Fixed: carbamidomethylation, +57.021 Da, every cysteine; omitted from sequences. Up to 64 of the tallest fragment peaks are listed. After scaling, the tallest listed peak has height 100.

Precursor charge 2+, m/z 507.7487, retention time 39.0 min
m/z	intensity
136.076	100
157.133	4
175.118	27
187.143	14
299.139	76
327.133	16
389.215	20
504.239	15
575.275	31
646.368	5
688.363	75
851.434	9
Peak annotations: 136.076 imm. Y, 299.139 a2, 688.363 y6, 575.275 y5, 175.118 y1, 389.215 y3, 327.133 b2, 504.239 y4, 851.434 y7
Possible identities:
1. YYLADVDR [99%]
Monoisotopic mass: 1013.4818 Da; Matched intensity: 94%; Cleavages seen: 6 of 7; Residues whose order the peaks leave open: V6-D7

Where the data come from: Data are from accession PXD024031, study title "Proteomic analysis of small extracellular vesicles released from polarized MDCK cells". Organism: Canis lupus familiaris. Recorded for this sample: strain: MDCK; material: small extracellular vesicles (100,000 g pellet) from conditioned medium; medium: culture medium without fetal bovine serum. Proteins were cut into peptides with trypsin. Run on Q Exactive.